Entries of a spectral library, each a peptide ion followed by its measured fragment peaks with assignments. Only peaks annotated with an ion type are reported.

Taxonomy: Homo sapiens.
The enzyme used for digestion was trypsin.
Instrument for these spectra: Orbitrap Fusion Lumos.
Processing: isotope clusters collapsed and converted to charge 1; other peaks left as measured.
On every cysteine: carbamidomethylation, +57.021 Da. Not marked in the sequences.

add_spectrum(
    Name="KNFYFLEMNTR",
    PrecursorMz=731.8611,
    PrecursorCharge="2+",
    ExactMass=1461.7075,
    mz=[120.080, 136.076, 175.119, 226.118, 234.123, 243.145, 262.118, 372.203, 373.185, 390.212, 425.181, 521.250, 525.282, 536.250, 553.278, 650.291, 700.345, 763.376, 813.428, 910.444, 1073.507, 1220.575, 1317.589, 1334.618, 1462.712],
    int=[1, 2, 2, 4, 1, 3, 1, 2, 3, 5, 2, 5, 2, 2, 3, 10, 2, 16, 1, 32, 34, 37, 3, 43, 100],
    ann=["imm(F)", "imm(Y)", "y1", "b2-NH3", "int NF-CO", "b2", "int NF", "b3-H2O", "b3-NH3", "b3", "int NFY", "y4", "a4", "b4-NH3", "b4", "y5", "b5", "y6", "b6", "y7", "b8", "y9", "y10-NH3", "y10", "prec"]
)
Match confidence: 99%